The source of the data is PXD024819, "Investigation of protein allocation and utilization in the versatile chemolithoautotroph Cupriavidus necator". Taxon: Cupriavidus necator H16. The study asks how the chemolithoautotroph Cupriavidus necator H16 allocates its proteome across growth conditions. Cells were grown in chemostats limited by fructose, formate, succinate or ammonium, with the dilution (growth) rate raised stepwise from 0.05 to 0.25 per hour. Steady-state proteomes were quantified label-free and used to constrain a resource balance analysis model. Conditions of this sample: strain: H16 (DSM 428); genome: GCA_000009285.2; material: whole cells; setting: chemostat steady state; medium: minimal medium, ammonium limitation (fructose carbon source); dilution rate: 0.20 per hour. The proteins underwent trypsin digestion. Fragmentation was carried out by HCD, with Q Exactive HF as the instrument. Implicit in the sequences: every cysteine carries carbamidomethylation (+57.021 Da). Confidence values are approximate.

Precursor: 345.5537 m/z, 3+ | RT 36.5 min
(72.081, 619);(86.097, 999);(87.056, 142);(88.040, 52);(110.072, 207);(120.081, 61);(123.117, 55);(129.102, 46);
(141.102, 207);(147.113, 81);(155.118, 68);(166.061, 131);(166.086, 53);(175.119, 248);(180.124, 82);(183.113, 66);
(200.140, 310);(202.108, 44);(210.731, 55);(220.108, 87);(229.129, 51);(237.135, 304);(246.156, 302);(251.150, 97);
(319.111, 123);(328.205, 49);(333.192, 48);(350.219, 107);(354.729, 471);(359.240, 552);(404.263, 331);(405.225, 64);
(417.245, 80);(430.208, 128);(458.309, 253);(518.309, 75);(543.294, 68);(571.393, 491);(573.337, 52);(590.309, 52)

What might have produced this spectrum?
NIVHLVLAR (99%)

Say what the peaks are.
{"immonium L/I": 86.097, "immonium V": 72.081, "y3": 359.240, "y5": 571.393, "y6++": 354.729, "y7++": 404.263, "a2": 200.140, "int. VH": 237.135, "y2": 246.156, "y4": 458.309, "y1": 175.119, "immonium H": 110.072, "a1": 87.056, "int. IVH": 350.219, "int. HL": 251.150, "y3++": 180.124, "y2-NH3": 229.129}

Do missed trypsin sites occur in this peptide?
No missed sites.